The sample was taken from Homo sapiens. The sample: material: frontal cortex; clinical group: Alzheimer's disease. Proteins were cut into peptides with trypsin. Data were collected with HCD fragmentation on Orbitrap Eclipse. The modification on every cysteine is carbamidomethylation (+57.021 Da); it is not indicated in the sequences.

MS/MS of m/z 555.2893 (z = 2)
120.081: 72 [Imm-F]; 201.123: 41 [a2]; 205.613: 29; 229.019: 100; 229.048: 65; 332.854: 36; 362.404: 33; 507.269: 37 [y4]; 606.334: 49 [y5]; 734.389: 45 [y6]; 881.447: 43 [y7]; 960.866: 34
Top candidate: DLFQVAFNR
Chance of being right: 0.99
Chemical formula: C51H76N14O14 | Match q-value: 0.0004 | Organism: Homo sapiens | Observed mass: 1108.564 Da